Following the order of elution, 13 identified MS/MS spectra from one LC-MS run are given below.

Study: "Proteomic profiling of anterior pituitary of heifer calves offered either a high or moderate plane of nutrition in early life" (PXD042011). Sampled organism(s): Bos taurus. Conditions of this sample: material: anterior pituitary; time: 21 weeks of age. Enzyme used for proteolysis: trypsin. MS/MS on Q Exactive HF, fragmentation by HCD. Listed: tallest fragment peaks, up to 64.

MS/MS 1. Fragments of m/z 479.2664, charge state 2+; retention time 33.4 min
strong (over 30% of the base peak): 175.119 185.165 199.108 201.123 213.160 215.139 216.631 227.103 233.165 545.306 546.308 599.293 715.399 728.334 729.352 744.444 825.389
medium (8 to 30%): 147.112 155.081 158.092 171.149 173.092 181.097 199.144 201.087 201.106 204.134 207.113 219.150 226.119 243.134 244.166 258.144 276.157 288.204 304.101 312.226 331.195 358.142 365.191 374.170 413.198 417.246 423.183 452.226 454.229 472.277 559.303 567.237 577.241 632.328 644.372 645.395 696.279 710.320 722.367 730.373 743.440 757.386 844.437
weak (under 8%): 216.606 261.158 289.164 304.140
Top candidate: LEGVDISPK
Chance of being right: 0.90
Molecular formula: C42H72N10O15
Share of listed intensity explained: 11%
Bond coverage: 6 of 8
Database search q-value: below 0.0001
Annotated peaks: y1+ at 147.112; a2+ at 215.139; b2+ at 243.134; y2+ at 244.166; y3+ at 331.195; y5+ at 559.303; y7+ at 715.399; y8+ at 844.437
Further peaks fit a co-eluting peptide: LVVVGAGGVGK, charge 2, m/z 478.30; its peaks: y2+ at 204.134; b2+ at 213.160; b3+ at 312.226; y5+ at 417.246; y7+ at 545.306; y8+ at 644.372; y9+ at 743.440

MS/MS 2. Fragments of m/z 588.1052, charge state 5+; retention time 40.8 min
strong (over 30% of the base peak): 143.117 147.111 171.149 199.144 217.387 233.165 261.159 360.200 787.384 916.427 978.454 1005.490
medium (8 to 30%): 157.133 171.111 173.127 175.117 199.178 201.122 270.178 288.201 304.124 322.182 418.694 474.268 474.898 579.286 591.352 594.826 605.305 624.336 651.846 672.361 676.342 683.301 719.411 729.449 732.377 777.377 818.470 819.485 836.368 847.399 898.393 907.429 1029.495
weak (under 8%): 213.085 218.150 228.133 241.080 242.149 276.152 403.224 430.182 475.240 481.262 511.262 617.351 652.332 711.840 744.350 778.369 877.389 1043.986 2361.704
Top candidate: LAHLGVQVKGEDEEENNLEVRETSIK
Chance of being right: 0.90
Molecular formula: C124H206N36O46
Share of listed intensity explained: 14%
Bond coverage: 10 of 25
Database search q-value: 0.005
Annotated peaks: y1+ at 147.111; a2+ at 157.133; b3+ at 322.182; y8++ at 481.262; b6+ at 591.352; y10++ at 594.826; b12++ at 624.336; y11++ at 651.846; b7+ at 719.411; b21+++ at 787.384; b8+ at 818.470; b19-H2O++ at 1043.986

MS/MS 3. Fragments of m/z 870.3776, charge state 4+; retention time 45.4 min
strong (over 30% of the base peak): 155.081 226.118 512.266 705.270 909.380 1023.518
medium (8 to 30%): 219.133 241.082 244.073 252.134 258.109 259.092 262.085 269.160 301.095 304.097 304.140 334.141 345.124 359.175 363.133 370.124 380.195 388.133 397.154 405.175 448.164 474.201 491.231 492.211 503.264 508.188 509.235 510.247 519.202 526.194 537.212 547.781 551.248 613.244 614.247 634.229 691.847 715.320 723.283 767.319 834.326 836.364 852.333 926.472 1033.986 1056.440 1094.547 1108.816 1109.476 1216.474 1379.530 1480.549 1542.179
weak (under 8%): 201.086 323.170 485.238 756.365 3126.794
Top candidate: GPPQEEEEEEEEEEAAKEDAEAPGLRDHESL
Chance of being right: 0.90
Molecular formula: C142H216N38O64
Share of listed intensity explained: 41%
Bond coverage: 12 of 30
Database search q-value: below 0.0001
Annotated peaks: b2+ at 155.081; y2+ at 219.133; internal APG at 226.118; b3+ at 252.134; internal PPQ at 323.170; internal EEE-H2O at 370.124; b4+ at 380.195; internal EEE at 388.133; y4+ at 485.238; b5-H2O+ at 491.231; b5-NH3+ at 492.211; y9-H2O++ at 503.264; b5+ at 509.235; y9++ at 512.266; y10++ at 547.781; internal PQEEE at 613.244; y6+ at 756.365; b7+ at 767.319; y8+ at 926.472; y9+ at 1023.518; y19++ at 1033.986; y10+ at 1094.547; y29+++ at 1108.816
Further peaks fit a co-eluting peptide: C[Carbamidomethyl]TTYC[Carbamidomethyl]FPC[Carbamidomethyl]TSDMAK, charge 2, m/z 871.34; its peaks: b2+ at 262.085; b3+ at 363.133; b4+ at 526.194; y5+ at 551.248; y8+ at 909.380; y10+ at 1216.474

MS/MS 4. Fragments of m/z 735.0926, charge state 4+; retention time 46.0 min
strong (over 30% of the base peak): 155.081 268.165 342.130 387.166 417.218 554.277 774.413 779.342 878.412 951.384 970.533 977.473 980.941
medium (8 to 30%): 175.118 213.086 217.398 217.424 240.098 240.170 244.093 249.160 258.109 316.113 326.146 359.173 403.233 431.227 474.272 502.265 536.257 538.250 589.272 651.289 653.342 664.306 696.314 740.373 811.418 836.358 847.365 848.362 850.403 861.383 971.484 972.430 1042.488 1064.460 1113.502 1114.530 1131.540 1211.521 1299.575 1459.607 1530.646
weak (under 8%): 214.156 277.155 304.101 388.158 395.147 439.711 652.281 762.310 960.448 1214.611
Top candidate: HVNGQDQVVPGLYAC[Carbamidomethyl]GEAAC[Carbamidomethyl]ASVHGANR
Chance of being right: 0.99
Molecular formula: C121H189N41O41S2
Share of listed intensity explained: 61%
Bond coverage: 18 of 27
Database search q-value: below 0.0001
Annotated peaks: internal PG at 155.081; y1+ at 175.118; internal GEA-H2O at 240.098; internal QD at 244.093; internal LY-CO at 249.160; internal GEA at 258.109; internal PGL at 268.165; internal LY at 277.155; b6++ at 326.146; y4+ at 417.218; internal PGLY at 431.227; b8++ at 439.711; internal PGLYA at 502.265; b5+ at 536.257; y5+ at 554.277; b6+ at 651.289; y6+ at 653.342; y7+ at 740.373; b7-NH3+ at 762.310; b7+ at 779.342; y8+ at 811.418; y16++ at 847.365; b8-NH3+ at 861.383; b8+ at 878.412; b9-NH3+ at 960.448; y19-NH3++ at 972.430; b9+ at 977.473; y19++ at 980.941; y10+ at 1042.488; y11+ at 1113.502; b11-NH3+ at 1114.530; b11+ at 1131.540; y13+ at 1299.575; y14+ at 1459.607; y15+ at 1530.646

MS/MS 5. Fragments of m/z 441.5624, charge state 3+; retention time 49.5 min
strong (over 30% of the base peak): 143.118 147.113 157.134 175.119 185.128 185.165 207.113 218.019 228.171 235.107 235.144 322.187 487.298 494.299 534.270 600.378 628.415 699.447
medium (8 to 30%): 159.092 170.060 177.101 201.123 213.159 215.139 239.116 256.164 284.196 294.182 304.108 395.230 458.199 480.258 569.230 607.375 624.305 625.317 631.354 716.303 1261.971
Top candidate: THSDQFLVTFK
Chance of being right: 0.99
Molecular formula: C61H91N15O18
Share of listed intensity explained: 18%
Bond coverage: 7 of 10
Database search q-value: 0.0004
Annotated peaks: y1+ at 147.113; b2+ at 239.116; y2+ at 294.182; y3+ at 395.230; y4+ at 494.299; y9-NH3++ at 534.270; b5+ at 569.230; y5+ at 607.375; b6+ at 716.303

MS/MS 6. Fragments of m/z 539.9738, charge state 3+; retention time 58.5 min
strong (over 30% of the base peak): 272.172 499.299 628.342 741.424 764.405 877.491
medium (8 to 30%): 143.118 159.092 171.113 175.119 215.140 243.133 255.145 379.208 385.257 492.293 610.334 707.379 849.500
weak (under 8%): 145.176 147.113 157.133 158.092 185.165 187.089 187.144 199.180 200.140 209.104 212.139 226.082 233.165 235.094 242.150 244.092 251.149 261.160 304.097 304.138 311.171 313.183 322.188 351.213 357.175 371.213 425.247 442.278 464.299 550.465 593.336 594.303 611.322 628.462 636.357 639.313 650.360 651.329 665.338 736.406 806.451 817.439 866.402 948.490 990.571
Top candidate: AVAHITGGGLLENIPR
Chance of being right: 0.99
Molecular formula: C71H120N22O21
Share of listed intensity explained: 81%
Bond coverage: 14 of 15
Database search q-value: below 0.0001
Annotated peaks: a2+ at 143.118; y1-NH3+ at 158.092; b2+ at 171.113; y1+ at 175.119; internal IT-CO at 187.144; internal AH at 209.104; internal IT at 215.140; internal EN-H2O at 226.082; b3+ at 242.150; internal LE at 243.133; internal EN at 244.092; internal HI at 251.149; y2-NH3+ at 255.145; y2+ at 272.172; internal AHI at 322.188; a4+ at 351.213; internal LEN at 357.175; y6++ at 371.213; b4+ at 379.208; y3+ at 385.257; a5+ at 464.299; b5+ at 492.293; y4+ at 499.299; b6+ at 593.336; y5-H2O+ at 610.334; y5+ at 628.342; b7+ at 650.360; b8+ at 707.379; a9+ at 736.406; y6+ at 741.424; b9+ at 764.405; b10+ at 877.491; b11+ at 990.571

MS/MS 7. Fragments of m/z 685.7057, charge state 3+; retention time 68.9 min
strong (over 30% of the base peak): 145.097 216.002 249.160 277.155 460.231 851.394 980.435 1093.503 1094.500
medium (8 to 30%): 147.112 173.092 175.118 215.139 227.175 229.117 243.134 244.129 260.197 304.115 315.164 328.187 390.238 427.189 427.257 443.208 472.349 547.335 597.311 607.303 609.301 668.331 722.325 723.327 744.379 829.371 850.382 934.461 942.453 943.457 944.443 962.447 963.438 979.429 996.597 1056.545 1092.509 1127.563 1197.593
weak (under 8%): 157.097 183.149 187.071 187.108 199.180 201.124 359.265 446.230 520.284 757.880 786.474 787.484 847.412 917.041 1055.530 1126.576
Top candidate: RNSPAAFMSPPIGTVTPALK
Chance of being right: 0.90
Molecular formula: C92H151N25O26S
Share of listed intensity explained: 11%
Bond coverage: 6 of 19
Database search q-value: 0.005
Annotated peaks: y1+ at 147.112; y2+ at 260.197; y11++ at 547.335; b6+ at 597.311; b7+ at 744.379; y8+ at 786.474; a9+ at 934.461; b9-H2O+ at 944.443; b9+ at 962.447
Further peaks fit a co-eluting peptide: YLLEQDFPGMR, charge 2, m/z 684.83; its peaks: y1+ at 175.118; b2+ at 277.155; b3+ at 390.238; y4+ at 460.231; y5+ at 607.303; y6+ at 722.325; y7+ at 850.382; y8+ at 979.429; y9+ at 1092.509

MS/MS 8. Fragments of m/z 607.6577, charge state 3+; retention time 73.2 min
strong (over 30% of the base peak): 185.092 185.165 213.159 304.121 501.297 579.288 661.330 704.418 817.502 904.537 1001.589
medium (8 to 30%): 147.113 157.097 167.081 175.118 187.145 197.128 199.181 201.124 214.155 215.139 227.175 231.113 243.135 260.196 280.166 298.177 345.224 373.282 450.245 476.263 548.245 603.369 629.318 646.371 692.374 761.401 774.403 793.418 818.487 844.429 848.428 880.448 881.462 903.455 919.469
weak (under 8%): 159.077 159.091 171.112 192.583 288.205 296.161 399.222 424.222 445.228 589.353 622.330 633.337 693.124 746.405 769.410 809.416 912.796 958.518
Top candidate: KFNEILEVSDGIMVAR
Chance of being right: 0.90
Molecular formula: C80H133N21O25S
Share of listed intensity explained: 14%
Bond coverage: 7 of 15
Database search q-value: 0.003
Annotated peaks: y1+ at 175.118; y3+ at 345.224; y4+ at 476.263; b10-H2O++ at 579.288; y5+ at 589.353; y6+ at 646.371; y7+ at 761.401; y8+ at 848.428

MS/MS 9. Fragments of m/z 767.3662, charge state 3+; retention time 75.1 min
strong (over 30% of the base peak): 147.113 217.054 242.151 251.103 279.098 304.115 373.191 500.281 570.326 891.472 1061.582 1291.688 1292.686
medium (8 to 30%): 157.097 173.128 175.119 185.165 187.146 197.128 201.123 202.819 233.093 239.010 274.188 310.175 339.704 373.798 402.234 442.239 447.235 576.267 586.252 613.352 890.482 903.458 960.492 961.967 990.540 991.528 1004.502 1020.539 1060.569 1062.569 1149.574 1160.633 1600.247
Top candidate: YDVGGGERFDSLTDLVEHYK
Chance of being right: 0.90
Molecular formula: C102H150N26O35
Share of listed intensity explained: 19%
Bond coverage: 7 of 19
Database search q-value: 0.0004
Annotated peaks: y1+ at 147.113; a2+ at 251.103; b2+ at 279.098; y2+ at 310.175; y3+ at 447.235; y7+ at 903.458; y17++ at 961.967; y8+ at 1004.502

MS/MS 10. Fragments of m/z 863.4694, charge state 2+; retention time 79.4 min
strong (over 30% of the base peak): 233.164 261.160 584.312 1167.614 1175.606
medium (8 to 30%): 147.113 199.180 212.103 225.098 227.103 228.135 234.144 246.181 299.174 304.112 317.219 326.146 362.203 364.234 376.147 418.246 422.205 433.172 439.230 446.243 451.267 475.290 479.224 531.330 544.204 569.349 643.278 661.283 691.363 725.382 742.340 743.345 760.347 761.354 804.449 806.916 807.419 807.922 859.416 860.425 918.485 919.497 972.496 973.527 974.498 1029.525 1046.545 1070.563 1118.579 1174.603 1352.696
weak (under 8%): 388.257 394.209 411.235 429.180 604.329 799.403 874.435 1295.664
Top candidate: LFIGGAPPEFQPSPLR
Chance of being right: 0.99
Molecular formula: C82H124N20O21
Share of listed intensity explained: 33%
Bond coverage: 9 of 15
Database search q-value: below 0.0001
Annotated peaks: internal IGG at 228.135; a2+ at 233.164; b2+ at 261.160; internal IGGA at 299.174; y5+ at 569.349; y10++ at 584.312; y15++ at 806.916; y8+ at 973.527; b10+ at 1029.525; y9+ at 1070.563; y10+ at 1167.614; y12+ at 1295.664; y13+ at 1352.696

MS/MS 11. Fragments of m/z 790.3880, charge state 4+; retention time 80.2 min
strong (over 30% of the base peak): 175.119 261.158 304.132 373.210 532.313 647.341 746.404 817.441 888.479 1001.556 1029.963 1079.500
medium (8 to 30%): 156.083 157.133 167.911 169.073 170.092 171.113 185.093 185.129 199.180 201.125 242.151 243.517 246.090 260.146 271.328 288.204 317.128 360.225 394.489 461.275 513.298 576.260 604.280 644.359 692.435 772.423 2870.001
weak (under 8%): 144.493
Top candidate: MKPEFESAAEVLHGEGDSSGVLAAVDATVNK
Chance of being right: 0.90
Molecular formula: C135H216N36O49S
Share of listed intensity explained: 58%
Bond coverage: 11 of 30
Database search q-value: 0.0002
Annotated peaks: internal LA-CO at 157.133; internal AV at 171.113; internal LA at 185.129; internal TV at 201.125; internal AAV at 242.151; b2+ at 260.146; y2+ at 261.158; y3+ at 360.225; y4+ at 461.275; y5+ at 532.313; y6+ at 647.341; y7+ at 746.404; y8+ at 817.441; y9+ at 888.479; y10+ at 1001.556; b20++ at 1029.963; b21++ at 1079.500

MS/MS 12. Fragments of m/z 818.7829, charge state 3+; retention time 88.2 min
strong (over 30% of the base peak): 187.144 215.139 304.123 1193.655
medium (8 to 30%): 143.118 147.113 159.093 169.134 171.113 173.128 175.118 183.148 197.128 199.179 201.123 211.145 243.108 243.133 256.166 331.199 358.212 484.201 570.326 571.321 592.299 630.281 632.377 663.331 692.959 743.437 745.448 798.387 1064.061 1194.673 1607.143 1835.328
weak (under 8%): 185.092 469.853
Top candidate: TIIGSFNGALSTVPVHDLGSTVIR
Chance of being right: 0.90
Molecular formula: C109H180N30O34
Share of listed intensity explained: 41%
Bond coverage: 6 of 23
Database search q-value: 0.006
Annotated peaks: y1+ at 175.118; a2+ at 187.144; b2-H2O+ at 197.128; b2+ at 215.139; internal NGA at 243.108; y6+ at 632.377; y7+ at 745.448; y21++ at 1064.061; y11+ at 1193.655

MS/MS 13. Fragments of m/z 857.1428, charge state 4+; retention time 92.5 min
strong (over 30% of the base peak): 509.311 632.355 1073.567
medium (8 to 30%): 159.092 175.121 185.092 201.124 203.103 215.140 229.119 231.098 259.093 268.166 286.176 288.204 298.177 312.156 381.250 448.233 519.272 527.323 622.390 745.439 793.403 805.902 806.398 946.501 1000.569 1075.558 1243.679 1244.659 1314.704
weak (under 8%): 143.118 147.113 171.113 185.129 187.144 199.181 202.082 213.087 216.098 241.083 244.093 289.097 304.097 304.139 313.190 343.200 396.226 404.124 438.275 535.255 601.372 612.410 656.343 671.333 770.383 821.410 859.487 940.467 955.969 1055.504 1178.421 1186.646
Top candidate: TTIPEEEEEEEEAAEVAVEEELFHQQGAPR
Chance of being right: 0.90
Molecular formula: C145H221N37O59
Share of listed intensity explained: 18%
Bond coverage: 9 of 29
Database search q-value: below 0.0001
Annotated peaks: y1+ at 175.121; b2-H2O+ at 185.092; b2+ at 203.103; b3-H2O+ at 298.177; y6+ at 656.343; b6+ at 671.333; y13++ at 770.383; y7+ at 793.403; y14++ at 805.902; y14++ 13C at 806.398; y8+ at 940.467; y19++ at 1055.504
Further peaks fit a co-eluting peptide: AITIAGIPQSIIEC[Carbamidomethyl]VK, charge 2, m/z 856.98; its peaks: y1+ at 147.113; b2+ at 185.129; b3+ at 286.176; b6+ at 527.323; y4+ at 535.255; y9+ at 1073.567; y10+ at 1186.646; y11+ at 1243.679; y12+ at 1314.704